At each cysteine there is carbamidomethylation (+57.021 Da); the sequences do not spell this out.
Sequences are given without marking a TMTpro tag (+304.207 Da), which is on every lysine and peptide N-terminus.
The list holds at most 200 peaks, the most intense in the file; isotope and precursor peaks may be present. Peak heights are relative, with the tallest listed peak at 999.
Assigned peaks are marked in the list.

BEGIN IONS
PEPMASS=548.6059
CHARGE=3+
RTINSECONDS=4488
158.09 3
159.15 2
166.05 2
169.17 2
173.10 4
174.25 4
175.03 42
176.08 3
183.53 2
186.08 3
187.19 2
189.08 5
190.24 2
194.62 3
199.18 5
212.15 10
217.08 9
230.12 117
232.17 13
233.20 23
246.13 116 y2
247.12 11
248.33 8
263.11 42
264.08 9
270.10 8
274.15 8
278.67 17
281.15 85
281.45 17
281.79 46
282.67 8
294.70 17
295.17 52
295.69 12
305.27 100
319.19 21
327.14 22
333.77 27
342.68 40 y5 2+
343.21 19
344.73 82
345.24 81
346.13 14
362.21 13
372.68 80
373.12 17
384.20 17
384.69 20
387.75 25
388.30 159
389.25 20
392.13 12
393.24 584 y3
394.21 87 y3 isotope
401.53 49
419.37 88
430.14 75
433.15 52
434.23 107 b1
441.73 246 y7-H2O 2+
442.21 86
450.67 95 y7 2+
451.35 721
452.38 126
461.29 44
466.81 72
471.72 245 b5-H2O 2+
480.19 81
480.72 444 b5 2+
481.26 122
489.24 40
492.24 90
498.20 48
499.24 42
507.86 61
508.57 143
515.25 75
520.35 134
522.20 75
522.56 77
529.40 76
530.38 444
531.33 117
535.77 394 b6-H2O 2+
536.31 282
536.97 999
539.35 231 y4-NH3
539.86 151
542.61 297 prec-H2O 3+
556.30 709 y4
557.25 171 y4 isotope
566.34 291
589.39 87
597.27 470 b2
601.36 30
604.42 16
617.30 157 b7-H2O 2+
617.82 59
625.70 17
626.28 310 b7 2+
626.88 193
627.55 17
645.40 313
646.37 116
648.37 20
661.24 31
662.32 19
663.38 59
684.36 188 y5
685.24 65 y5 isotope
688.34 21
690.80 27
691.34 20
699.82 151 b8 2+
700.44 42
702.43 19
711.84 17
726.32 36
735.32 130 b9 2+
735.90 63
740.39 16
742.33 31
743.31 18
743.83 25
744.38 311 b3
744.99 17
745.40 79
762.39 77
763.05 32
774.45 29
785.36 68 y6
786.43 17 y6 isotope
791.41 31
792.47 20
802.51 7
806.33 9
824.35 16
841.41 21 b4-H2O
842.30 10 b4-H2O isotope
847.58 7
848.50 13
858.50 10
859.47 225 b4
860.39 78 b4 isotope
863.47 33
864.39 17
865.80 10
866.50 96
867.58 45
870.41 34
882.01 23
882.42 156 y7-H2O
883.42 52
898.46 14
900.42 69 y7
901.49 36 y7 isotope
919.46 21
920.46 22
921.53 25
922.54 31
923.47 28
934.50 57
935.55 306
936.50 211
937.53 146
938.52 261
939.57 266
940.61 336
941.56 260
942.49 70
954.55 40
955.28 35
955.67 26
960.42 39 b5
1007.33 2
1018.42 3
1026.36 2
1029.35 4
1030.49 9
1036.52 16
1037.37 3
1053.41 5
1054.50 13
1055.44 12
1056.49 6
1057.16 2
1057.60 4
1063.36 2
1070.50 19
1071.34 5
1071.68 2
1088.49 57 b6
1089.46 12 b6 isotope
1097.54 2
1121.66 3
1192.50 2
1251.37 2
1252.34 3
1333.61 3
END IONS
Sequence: EYFDTQYFAR (prob. 99%)
Modified residues: only the fixed ones | Formula: C71[13C]7H107N15[15N]2O22 | Source protein: SnoaL-like domain-containing protein (KY5_6731, A0A291QJ47) | Organism: Streptomyces formicae

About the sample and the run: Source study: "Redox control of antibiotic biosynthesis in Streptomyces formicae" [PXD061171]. Taxon: Streptomyces formicae. The peptides result from digestion with trypsin. Measured on Orbitrap Eclipse (CID). Fragment m/z values are accurate only to about 0.5.